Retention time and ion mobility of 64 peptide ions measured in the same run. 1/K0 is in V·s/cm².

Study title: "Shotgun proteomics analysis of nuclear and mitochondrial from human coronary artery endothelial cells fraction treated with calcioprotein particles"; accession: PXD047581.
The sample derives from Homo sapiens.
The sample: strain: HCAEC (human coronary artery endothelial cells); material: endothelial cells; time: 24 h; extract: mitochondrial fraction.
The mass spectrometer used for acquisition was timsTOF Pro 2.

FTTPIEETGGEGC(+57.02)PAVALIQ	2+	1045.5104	45.8	1.194
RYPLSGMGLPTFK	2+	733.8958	34.2	1.027
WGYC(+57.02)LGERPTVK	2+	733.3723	21.5	1.007
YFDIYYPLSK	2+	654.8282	40.8	0.959
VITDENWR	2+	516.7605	15.9	0.858
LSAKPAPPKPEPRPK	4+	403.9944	8.1	0.792
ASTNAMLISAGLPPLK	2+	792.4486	41.3	1.158
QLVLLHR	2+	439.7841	15.3	0.817
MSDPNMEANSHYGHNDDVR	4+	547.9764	10.5	0.864
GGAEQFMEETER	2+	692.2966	18.7	0.933
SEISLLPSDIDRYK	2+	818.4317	33.2	1.077
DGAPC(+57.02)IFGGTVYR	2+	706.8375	32.7	0.998
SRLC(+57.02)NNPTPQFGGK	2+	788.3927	11.9	1.003
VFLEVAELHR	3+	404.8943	27.7	0.762
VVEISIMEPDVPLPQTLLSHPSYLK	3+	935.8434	50.4	1.048
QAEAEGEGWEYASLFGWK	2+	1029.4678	47.4	1.166
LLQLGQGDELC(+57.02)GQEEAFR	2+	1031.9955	36.1	1.148
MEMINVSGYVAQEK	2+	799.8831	32.5	1.048
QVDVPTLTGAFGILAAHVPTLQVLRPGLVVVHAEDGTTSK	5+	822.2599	52.0	1.096
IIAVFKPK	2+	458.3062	16.5	0.827
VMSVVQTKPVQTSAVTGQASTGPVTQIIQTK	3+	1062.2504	34.6	1.117
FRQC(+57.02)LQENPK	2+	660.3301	8.4	0.978
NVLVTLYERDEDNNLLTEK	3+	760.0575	37.1	0.964
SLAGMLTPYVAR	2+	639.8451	37.6	0.930
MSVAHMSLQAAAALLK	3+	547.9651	41.4	0.843
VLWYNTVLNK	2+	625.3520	34.7	0.946
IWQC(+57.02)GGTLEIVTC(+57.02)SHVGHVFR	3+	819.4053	35.0	1.046
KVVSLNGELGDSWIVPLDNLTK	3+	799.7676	47.7	0.942
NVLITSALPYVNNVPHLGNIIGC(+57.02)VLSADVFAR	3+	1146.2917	53.5	1.176
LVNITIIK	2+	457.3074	30.4	0.803
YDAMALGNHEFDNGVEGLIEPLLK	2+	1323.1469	50.6	1.346
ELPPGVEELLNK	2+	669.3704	40.0	0.952
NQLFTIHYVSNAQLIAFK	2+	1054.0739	43.4	1.250
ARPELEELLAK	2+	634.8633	26.0	0.949
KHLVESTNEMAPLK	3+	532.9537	12.7	0.849
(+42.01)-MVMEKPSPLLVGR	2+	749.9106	38.5	1.071
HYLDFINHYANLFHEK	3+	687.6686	41.0	0.931
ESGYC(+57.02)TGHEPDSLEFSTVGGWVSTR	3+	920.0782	37.6	0.993
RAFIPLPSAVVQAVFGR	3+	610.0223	51.1	0.953
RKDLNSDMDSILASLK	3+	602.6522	36.0	0.855
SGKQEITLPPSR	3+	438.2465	12.5	0.731
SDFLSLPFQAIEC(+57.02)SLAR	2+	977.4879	52.7	1.178
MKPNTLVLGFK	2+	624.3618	25.6	0.957
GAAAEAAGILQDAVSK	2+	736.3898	33.8	1.005
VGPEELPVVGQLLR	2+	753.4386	48.0	1.003
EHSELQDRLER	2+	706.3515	9.5	0.977
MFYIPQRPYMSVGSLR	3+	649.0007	38.3	0.860
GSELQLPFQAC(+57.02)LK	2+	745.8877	41.0	1.010
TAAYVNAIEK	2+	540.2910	15.1	0.873
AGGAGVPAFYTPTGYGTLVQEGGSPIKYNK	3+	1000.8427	40.0	1.053
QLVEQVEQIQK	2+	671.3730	20.7	0.967
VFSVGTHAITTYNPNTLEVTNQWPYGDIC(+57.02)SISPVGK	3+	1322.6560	47.2	1.159
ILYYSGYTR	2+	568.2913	20.4	0.896
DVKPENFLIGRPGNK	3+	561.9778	22.5	0.844
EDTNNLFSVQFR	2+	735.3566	36.5	0.989
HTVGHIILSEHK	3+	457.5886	8.5	0.782
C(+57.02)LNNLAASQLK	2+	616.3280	19.3	0.917
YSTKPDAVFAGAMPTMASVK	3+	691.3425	34.0	1.014
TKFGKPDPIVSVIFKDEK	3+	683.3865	29.3	0.983
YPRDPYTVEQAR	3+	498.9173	13.4	0.812
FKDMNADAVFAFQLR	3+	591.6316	40.5	0.823
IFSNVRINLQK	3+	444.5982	23.2	0.769
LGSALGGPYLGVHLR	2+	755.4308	31.9	1.109
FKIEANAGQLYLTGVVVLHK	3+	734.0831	41.1	1.018